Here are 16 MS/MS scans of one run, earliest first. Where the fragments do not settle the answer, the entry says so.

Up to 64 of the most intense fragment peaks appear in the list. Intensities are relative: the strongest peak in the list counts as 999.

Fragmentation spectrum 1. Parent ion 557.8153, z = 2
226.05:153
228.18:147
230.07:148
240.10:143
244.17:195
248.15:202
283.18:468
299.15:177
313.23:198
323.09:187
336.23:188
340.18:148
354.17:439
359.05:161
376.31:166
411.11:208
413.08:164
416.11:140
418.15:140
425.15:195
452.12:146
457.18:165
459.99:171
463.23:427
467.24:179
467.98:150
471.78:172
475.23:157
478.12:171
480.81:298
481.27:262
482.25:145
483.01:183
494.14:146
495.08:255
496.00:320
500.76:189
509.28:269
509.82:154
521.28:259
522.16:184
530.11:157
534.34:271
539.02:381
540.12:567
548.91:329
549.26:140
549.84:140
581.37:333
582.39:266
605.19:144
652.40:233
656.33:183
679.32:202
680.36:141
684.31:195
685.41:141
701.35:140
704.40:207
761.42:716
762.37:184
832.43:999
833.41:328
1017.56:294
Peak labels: 248.15 is y2 | 283.18 is b3 | 336.23 is b4-H2O | 354.17 is b4 | 376.31 is y3 | 411.11 is b5 | 463.23 is y4 | 480.81 is y10(2+) | 509.28 is y11(2+) | 534.34 is y5 | 548.91 is precursor-H2O(2+) | 581.37 is b7 | 652.40 is b8 | 704.40 is y7 | 761.42 is y8 | 762.37 is y8 13C | 832.43 is y9 | 833.41 is y9 13C | 1017.56 is y11
Call: PGKAGAVASQTK (secure)

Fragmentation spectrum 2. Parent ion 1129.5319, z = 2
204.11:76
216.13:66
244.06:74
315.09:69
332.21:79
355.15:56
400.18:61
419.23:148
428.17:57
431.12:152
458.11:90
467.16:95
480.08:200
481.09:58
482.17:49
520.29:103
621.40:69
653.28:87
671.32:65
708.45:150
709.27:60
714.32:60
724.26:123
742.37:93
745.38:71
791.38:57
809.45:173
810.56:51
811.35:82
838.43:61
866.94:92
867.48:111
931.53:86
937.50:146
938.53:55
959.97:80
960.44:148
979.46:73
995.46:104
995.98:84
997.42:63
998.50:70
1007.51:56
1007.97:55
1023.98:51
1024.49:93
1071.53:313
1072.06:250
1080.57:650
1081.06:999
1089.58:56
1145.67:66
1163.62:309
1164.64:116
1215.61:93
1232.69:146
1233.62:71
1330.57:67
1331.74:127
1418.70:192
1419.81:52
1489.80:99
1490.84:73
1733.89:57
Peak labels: 204.11 is y2 | 332.21 is y3 | 400.18 is a5 | 419.23 is y4 | 428.17 is b5 | 467.16 is b6-H2O | 520.29 is y5 | 621.40 is y6 | 653.28 is b8-H2O | 671.32 is b8 | 708.45 is y7 | 709.27 is y7 13C | 714.32 is a9 | 724.26 is b9-H2O | 742.37 is b9 | 745.38 is y15-H3PO4(2+) | 791.38 is y8-H2O | 809.45 is y8 | 810.56 is y8 13C | 811.35 is b10-H2O | 838.43 is y17-H3PO4(2+) | 866.94 is y18-H3PO4(2+) | 931.53 is y19-H3PO4(2+) | 937.50 is y9 | 938.53 is y9 13C | 960.44 is y20-H3PO4(2+) | 995.46 is y21-H3PO4(2+) | 997.42 is b12-H3PO4 | 1007.51 is b22-H3PO4(2+) | 1024.49 is y22-H3PO4(2+) | 1080.57 is precursor-H3PO4(2+) | 1145.67 is y11-H2O | 1163.62 is y11 | 1164.64 is y11 13C | 1232.69 is y12-H3PO4 | 1233.62 is y12-H3PO4 13C | 1330.57 is y12 | 1331.74 is y13-H3PO4 | 1418.70 is y14-H3PO4 | 1419.81 is y14-H3PO4 13C | 1489.80 is y15-H3PO4 | 1490.84 is y15-H3PO4 13C
Call: LGAGEGGEASVS[Phospho]PEKTSTTSKGK (secure)

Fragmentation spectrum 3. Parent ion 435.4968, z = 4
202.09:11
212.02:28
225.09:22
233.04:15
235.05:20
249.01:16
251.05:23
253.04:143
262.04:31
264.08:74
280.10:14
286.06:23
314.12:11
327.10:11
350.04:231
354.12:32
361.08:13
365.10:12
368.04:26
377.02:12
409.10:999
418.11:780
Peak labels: no assignments
Call: unassigned

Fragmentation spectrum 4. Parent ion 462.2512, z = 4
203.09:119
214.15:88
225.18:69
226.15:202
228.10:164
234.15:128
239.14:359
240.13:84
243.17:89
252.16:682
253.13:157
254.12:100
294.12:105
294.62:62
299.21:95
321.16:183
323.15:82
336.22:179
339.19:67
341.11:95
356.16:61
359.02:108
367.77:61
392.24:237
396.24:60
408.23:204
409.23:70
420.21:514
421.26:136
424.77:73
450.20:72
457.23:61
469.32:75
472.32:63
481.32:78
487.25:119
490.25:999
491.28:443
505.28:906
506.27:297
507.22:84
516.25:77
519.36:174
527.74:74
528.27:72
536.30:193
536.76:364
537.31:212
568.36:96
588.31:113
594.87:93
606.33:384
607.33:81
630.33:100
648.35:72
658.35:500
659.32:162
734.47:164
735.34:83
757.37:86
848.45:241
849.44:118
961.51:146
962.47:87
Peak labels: 234.15 is y2 | 239.14 is b2 | 294.12 is b6(2+) | 321.16 is y3 | 336.22 is b3 | 367.77 is y7(2+) | 408.23 is y4 | 409.23 is y4 13C | 424.77 is y8(2+) | 481.32 is y9(2+) | 487.25 is y5-H2O | 490.25 is b5 | 491.28 is b5 13C | 505.28 is y5 | 506.27 is y5 13C | 588.31 is y6-H2O | 594.87 is y11(2+) | 606.33 is y6 | 607.33 is y6 13C | 630.33 is y12(2+) or a7 | 658.35 is b7 | 659.32 is b7 13C | 734.47 is y7 | 735.34 is y7 13C | 757.37 is b8 | 848.45 is y8 | 849.44 is y8 13C | 961.51 is y9 | 962.47 is y9 13C
Call: THPPGPAVQLNKTPSSSK (secure)

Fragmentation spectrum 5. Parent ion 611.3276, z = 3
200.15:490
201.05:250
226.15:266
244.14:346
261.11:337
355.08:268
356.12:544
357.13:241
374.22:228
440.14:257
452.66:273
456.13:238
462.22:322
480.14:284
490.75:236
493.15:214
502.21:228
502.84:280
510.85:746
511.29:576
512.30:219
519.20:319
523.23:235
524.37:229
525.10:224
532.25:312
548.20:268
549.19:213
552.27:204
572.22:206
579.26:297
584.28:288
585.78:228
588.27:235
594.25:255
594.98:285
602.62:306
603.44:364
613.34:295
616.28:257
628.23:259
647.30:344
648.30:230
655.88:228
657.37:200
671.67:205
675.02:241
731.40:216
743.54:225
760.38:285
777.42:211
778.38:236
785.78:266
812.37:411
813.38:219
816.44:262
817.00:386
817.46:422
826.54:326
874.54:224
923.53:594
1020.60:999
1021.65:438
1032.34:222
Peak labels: 200.15 is b2 | 244.14 is y2-NH3 | 261.11 is y2 | 374.22 is y3 | 462.22 is y9(2+) | 502.21 is y4 | 510.85 is y10(2+) | 523.23 is b11-H2O(2+) | 532.25 is b11(2+) | 579.26 is y11(2+) | 616.28 is b13(2+) | 777.42 is b16-H2O(2+) | 812.37 is b8 | 813.38 is b8 13C | 817.00 is y16(2+) | 826.54 is y8 | 923.53 is y9 | 1020.60 is y10 | 1021.65 is y10 13C
Call: AKS[Formyl]STATHPPGPAVQLNK (outside chance); alternatively AKSS[Formyl]TATHPPGPAVQLNK (outside chance); alternatively AKSST[Formyl]ATHPPGPAVQLNK (outside chance); alternatively AKSSTAT[Formyl]HPPGPAVQLNK (outside chance)
The site of the modification is ambiguous.

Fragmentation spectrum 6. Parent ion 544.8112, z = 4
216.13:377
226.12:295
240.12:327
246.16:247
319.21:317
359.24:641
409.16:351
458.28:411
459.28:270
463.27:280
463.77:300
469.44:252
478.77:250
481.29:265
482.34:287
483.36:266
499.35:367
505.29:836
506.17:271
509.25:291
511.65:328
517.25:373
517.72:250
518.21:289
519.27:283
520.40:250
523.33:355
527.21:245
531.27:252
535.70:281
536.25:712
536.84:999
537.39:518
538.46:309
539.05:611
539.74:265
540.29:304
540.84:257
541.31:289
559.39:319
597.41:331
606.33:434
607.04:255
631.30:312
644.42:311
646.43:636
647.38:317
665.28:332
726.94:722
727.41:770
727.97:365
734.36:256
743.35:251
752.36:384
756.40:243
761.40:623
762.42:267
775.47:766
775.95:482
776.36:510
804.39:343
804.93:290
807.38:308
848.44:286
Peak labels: 246.16 is y2 | 359.24 is y3 | 458.28 is y4 | 481.29 is b5-H2O | 499.35 is b5 | 539.05 is b10(2+) | 559.39 is y5 | 644.42 is b12(2+) | 646.43 is y6 | 647.38 is y6 13C | 726.94 is y13(2+) | 761.40 is y7 | 762.42 is y7 13C | 775.47 is y14(2+)
Call: SPSKVKPPVRNPQN[Deamidated]STVLAR (probable)

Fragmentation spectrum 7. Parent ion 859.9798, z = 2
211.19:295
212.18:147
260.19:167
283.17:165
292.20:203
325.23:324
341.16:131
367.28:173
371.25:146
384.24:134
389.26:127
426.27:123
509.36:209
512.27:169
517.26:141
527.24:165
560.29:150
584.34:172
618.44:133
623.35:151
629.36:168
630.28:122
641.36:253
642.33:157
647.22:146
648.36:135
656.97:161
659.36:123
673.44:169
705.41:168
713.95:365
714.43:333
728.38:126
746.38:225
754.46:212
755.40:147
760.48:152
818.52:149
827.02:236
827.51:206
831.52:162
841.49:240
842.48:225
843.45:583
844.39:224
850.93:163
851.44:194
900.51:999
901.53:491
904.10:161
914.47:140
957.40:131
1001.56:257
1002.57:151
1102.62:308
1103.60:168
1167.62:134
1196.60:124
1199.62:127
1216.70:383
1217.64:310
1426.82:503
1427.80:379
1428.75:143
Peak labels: 260.19 is y2 | 292.20 is b2 | 371.25 is b3-H2O or y3-H2O | 389.26 is y3 or b3 | 517.26 is y4 | 618.44 is y5 | 713.95 is y13(2+) | 818.52 is b7 | 900.51 is y8 | 901.53 is y8 13C | 1001.56 is y9 | 1002.57 is y9 13C | 1102.62 is y10 | 1103.60 is y10 13C | 1199.62 is y11-NH3 | 1216.70 is y11 | 1217.64 is y11 13C | 1426.82 is y13 | 1427.80 is y13 13C
Call: YKPLNTTPNATKEIK with an M+1 precursor (secure)

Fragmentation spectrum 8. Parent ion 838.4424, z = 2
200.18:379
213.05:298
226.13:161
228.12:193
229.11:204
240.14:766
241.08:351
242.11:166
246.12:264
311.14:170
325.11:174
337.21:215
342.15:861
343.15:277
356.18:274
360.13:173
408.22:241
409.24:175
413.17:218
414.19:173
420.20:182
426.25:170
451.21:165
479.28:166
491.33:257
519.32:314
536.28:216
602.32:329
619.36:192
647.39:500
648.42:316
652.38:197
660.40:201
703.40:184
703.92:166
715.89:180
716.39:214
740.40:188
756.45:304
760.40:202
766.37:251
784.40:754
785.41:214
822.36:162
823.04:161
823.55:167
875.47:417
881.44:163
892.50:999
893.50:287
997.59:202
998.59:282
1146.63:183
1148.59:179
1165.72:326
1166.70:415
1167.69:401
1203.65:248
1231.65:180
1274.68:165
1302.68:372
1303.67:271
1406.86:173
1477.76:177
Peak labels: 200.18 is b2 | 228.12 is y2-H2O | 229.11 is y2-NH3 | 246.12 is y2 | 356.18 is b4-H2O or y3-H2O | 602.32 is b13(2+) | 619.36 is a7 | 647.39 is b7 | 715.89 is b15(2+) | 766.37 is b8-H2O | 784.40 is b8 | 785.41 is b8 13C | 875.47 is y9-NH3 | 881.44 is b9 | 892.50 is y9 | 893.50 is y9 13C | 1203.65 is b13 | 1274.68 is a14 | 1302.68 is y13 | 1303.67 is y13 13C
Call: AKSSTATHPPGPAVQLN (probable)

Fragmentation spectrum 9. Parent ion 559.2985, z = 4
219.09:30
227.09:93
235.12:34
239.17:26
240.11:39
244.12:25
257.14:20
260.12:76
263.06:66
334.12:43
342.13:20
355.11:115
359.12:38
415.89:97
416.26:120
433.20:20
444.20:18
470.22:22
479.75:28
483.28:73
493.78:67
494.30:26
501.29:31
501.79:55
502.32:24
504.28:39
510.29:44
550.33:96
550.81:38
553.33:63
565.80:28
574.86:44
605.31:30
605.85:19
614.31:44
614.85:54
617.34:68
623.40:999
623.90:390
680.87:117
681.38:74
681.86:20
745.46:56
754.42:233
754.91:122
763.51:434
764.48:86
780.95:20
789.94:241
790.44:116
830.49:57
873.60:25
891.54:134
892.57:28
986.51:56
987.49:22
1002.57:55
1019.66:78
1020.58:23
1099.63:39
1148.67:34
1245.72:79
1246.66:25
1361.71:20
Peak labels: 240.11 is b3-H2O | 244.12 is y2-H2O | 355.11 is b4-H2O | 416.26 is y11(3+) | 470.22 is b5 | 550.33 is b11-H2O(2+) or y10-H2O(2+) | 623.40 is y11(2+) | 754.42 is y13(2+) | 1245.72 is y11
Call: N[Deamidated]AADPISGDFKEISSVKLVSR (outside chance); alternatively NAADPISGDFKEISSVKLVSR[Deamidated] (outside chance)
The site of the modification is ambiguous.

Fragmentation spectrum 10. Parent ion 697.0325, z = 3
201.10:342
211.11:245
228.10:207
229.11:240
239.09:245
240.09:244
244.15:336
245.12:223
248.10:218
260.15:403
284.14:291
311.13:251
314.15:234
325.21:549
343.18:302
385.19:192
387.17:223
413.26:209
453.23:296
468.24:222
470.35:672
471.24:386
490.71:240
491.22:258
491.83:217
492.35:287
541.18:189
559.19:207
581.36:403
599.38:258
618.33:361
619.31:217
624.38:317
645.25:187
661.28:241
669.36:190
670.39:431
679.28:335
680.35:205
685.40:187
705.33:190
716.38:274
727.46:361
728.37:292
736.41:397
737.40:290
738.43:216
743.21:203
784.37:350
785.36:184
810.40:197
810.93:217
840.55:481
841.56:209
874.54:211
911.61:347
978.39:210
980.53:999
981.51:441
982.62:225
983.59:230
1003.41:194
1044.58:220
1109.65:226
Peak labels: 260.15 is y2 | 325.21 is b3-H2O | 343.18 is b3 | 453.23 is b4-H2O or y4-NH3 | 470.35 is y4 | 599.38 is y5 | 618.33 is b5 | 705.33 is b6 | 727.46 is y6 | 736.41 is y14(2+) | 810.40 is b15(2+) or y15(2+) | 840.55 is y7 | 841.56 is y7 13C | 911.61 is y8 | 978.39 is b9
Call: [Formyl]-EGKQFSSADEAALKEPIIK (probable)

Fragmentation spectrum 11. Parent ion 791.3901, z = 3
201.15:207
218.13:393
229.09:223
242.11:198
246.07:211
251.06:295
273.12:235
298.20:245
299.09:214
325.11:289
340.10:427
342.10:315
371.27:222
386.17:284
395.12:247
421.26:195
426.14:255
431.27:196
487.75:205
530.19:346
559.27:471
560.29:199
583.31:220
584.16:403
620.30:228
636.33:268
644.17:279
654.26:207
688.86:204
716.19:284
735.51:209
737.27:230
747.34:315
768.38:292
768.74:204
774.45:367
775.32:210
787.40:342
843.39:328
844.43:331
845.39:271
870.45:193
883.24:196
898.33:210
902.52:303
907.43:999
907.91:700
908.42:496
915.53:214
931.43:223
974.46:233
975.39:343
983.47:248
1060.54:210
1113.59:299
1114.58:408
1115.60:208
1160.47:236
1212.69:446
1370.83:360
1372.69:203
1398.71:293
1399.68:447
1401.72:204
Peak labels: no assignments
Call: no reliable match

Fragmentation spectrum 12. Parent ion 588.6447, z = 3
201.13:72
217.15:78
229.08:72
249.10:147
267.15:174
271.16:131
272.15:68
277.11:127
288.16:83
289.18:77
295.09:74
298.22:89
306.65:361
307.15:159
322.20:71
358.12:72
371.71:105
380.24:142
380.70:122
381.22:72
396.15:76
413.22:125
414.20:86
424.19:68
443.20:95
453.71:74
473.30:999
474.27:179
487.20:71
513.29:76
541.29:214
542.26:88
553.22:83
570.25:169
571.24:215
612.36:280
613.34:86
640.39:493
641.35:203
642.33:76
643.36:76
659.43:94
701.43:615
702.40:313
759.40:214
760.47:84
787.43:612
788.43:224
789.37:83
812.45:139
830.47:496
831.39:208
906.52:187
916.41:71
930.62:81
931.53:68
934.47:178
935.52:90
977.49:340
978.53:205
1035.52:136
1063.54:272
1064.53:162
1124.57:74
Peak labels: 229.08 is a3 | 271.16 is y2-NH3 or b5(2+) | 288.16 is y2 | 396.15 is b4-NH3 | 413.22 is b4 | 473.30 is y4 | 474.27 is y4 13C | 513.29 is a5 | 541.29 is b5 | 542.26 is b5 13C | 570.25 is y5-H2O | 571.24 is y5-NH3 | 612.36 is y10(2+) or a6 | 640.39 is b6 | 641.35 is b6 13C | 701.43 is y6 | 702.40 is y6 13C | 787.43 is b7 | 788.43 is b7 13C | 812.45 is y7-H2O | 830.47 is y7 | 831.39 is y7 13C | 916.41 is b8-H2O | 934.47 is b8 | 935.52 is b8 13C | 977.49 is y8 | 978.53 is y8 13C | 1063.54 is b9 | 1064.53 is b9 13C | 1124.57 is y9
Call: AGQRQVFFELN[Deamidated]GQLR (probable)

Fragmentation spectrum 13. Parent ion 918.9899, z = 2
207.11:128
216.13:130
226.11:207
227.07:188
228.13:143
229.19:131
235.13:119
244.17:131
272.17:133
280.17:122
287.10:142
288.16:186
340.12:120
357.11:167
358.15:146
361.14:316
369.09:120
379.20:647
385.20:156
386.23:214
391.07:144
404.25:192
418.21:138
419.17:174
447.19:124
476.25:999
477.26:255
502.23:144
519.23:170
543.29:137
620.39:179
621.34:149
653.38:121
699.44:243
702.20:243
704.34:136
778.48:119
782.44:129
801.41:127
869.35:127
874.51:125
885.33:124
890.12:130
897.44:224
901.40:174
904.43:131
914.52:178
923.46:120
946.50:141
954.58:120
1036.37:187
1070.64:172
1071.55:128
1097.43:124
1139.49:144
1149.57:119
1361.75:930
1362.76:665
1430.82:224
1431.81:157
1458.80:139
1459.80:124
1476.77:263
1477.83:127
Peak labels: 361.14 is b3 | 476.25 is b4 | 477.26 is b4 13C | 620.39 is b6 | 801.41 is y8 | 914.52 is y9 | 923.46 is b9 | 1036.37 is b10 | 1070.64 is y11 | 1071.55 is y11 13C | 1361.75 is y14 | 1362.76 is y14 13C | 1458.80 is y15-H2O | 1459.80 is y15-H2O 13C | 1476.77 is y15 | 1477.83 is y15 13C
Call: GFRN[Deamidated]GSFGVLVATNVAAR (probable)

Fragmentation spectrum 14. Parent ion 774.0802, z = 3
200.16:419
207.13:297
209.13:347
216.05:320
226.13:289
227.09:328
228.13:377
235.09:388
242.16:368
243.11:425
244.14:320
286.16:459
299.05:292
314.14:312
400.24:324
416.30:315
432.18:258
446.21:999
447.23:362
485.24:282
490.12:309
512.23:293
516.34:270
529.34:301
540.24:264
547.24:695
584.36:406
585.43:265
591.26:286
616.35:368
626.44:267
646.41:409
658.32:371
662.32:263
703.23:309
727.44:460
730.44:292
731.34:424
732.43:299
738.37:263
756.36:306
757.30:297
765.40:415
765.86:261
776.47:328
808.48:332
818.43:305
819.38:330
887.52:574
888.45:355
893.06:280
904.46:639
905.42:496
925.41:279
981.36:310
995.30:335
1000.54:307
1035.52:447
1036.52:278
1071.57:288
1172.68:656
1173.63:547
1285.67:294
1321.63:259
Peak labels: 200.16 is b2 | 446.21 is y4 | 447.23 is y4 13C | 547.24 is y5 | 591.26 is b5 | 646.41 is y6 | 658.32 is b18(3+) | 662.32 is b6 | 776.47 is b7 | 887.52 is y8 | 888.45 is y8 13C | 904.46 is b8 | 1000.54 is y9 | 1035.52 is b9 | 1036.52 is b9 13C | 1172.68 is y11 | 1173.63 is y11 13C | 1285.67 is y12
Call: KAYVEANQMLGDLIKVTPSS[Formyl]K (uncertain); alternatively KAYVEANQMLGDLIKVTPS[Formyl]SK (uncertain)
The site of the modification is ambiguous.

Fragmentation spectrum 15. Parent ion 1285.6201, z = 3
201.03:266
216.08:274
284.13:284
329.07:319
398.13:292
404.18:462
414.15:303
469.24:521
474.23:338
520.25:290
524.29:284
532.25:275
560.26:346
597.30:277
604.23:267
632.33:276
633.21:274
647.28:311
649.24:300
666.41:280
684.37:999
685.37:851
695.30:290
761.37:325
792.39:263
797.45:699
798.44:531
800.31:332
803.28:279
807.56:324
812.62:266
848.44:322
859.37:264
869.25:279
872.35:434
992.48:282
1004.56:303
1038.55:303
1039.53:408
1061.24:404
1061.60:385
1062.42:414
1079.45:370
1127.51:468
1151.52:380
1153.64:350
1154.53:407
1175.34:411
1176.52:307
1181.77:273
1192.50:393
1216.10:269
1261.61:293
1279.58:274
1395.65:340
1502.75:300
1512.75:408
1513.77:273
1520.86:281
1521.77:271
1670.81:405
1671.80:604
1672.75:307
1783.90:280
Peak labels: 284.13 is y2 | 404.18 is b3 | 469.24 is y4 | 520.25 is y9(2+) | 597.30 is y5 | 632.33 is b5 | 666.41 is y6-H2O | 684.37 is y6 | 761.37 is b14(2+) | 792.39 is y14(2+) | 797.45 is y7 | 848.44 is b7 | 992.48 is b9 | 1038.55 is y9 | 1062.42 is b10-NH3 | 1079.45 is b10 | 1153.64 is y10 | 1192.50 is b11 | 1261.61 is b12-H2O | 1279.58 is b12 | 1502.75 is b14-H2O | 1512.75 is y13 | 1513.77 is y13 13C | 1520.86 is b14 | 1521.77 is b14 13C | 1670.81 is y15 | 1783.90 is y16
Call: KFQDLSEGSSISQLSFAEDISADEDDQILSQGKHK with an M+2 precursor (secure)

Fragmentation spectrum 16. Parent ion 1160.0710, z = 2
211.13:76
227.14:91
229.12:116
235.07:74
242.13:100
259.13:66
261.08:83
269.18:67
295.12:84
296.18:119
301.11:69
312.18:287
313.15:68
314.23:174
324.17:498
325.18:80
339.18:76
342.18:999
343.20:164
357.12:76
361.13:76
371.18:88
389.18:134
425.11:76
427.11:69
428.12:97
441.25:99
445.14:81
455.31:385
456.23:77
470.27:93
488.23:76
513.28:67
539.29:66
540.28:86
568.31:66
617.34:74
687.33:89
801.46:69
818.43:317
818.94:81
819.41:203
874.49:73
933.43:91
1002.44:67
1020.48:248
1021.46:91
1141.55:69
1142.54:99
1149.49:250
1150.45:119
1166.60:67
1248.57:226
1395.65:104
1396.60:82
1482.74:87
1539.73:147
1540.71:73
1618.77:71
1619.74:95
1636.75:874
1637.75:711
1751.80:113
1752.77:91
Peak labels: 211.13 is b2-H2O | 229.12 is b2 | 295.12 is y2-NH3 | 312.18 is y2 | 314.23 is a3 | 324.17 is b3-H2O | 342.18 is b3 | 441.25 is y3 | 455.31 is b4 | 456.23 is b4 13C | 540.28 is y4 | 568.31 is b5 | 687.33 is y5 | 801.46 is y6-NH3 | 818.43 is y6 | 818.94 is y14(2+) | 933.43 is y7 | 1002.44 is y8-H2O | 1020.48 is y8 | 1021.46 is y8 13C | 1149.49 is y9 | 1150.45 is y9 13C | 1248.57 is y10 | 1395.65 is y11 | 1396.60 is y11 13C | 1482.74 is y12 | 1539.73 is y13 | 1540.71 is y13 13C | 1618.77 is y14-H2O | 1619.74 is y14-NH3 | 1636.75 is y14 | 1637.75 is y14 13C | 1751.80 is y15 | 1752.77 is y15 13C
Call: [Formyl]-ISLLLDPGSFVESDMFVEHR (favoured); alternatively IS[Formyl]LLLDPGSFVESDMFVEHR (outside chance)
The site of the modification is ambiguous.

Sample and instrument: The sample comes from Homo sapiens. Proximity labeling with split TurboID in HEK293A cells co-transfected with NTD-RRP1B and CTD-PP1g, labeled with biotin for 4 h, to identify proteins near the RRP1B–PP1γ complex. Biotinylated proteins were affinity-purified and either digested on-bead or separated by SDS-PAGE. The sample: strain: HEK293A; material: cells; genotype: co-transfected NTD-RRP1B and CTD-PP1g split TurboID; treatment: biotin labeling; time: 4 h biotin labeling; extract: streptavidin affinity purification, on-bead digestion. The enzyme used for digestion was trypsin. Spectra from LTQ Orbitrap, fragmentation method HCD. Fragment masses are of low resolution, good to about 0.5 m/z.